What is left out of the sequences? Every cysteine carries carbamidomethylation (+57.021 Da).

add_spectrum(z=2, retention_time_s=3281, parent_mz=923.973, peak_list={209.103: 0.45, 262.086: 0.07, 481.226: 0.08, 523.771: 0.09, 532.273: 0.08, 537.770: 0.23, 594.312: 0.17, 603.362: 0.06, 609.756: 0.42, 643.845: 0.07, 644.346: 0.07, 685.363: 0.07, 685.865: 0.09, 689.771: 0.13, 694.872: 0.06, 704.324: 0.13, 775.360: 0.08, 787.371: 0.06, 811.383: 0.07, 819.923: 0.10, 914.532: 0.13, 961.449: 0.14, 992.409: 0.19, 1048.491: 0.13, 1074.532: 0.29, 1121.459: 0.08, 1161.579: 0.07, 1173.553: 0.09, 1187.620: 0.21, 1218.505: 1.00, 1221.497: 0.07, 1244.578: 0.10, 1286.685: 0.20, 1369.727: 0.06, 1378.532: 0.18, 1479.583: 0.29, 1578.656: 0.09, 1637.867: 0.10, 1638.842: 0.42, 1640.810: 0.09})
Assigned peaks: 811.383 is y7; 1173.553 is y10 +FTN; 1244.578 is y11 +A; 1638.842 is y15; 819.923 is y15(2+); 209.103 is b2 +HA; 603.362 is b6
Peptide: HAPALLAFTNPTTN(deam)SYK
Est. probability: 50%
Also possible: something unlisted (50%)

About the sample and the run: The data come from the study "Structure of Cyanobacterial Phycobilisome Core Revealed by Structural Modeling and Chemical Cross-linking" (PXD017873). The sample comes from Synechocystis sp. PCC 6803 substr. GT-S. Experimental condition: treatment: BS3 chemical cross-linking. Digestion enzyme: trypsin. MS used: Q Exactive HF.